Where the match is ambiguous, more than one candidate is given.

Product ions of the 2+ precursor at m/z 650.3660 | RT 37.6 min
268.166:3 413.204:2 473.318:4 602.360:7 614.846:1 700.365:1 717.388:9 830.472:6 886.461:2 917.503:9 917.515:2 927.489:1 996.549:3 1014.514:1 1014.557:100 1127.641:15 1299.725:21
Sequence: ATLPSLDELRGK (0.99)
Mods: none
Formula: C56H98N16O19
Calculated mass: 1298.7194 Da
Mass error: -1.5 ppm
Cleavages seen: 8 of 11
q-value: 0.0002
Species: Caulobacter vibrioides
Termini: one end was not made by the enzyme
Residues whose order the peaks leave open: L9-K12
Assignments:
268.166 3 b3-18
413.204 2 internal-PSLD
473.318 4 y4
602.360 7 y5
614.846 1 y11^2
700.365 1 y6-17
717.388 9 y6
830.472 6 y7
886.461 2 ?
917.503 9 y8
917.515 2 ?
927.489 1 ?
996.549 3 y9-18
1014.514 1 ?
1014.557 100 y9
1127.641 15 y10
1299.725 21 precursor

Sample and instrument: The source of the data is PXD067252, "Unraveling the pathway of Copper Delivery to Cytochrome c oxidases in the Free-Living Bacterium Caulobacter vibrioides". Sample from Caulobacter vibrioides NA1000. Conditions of this sample: strain: NA1000; material: whole cells. Digestion protease: trypsin. These spectra were measured on timsTOF Pro.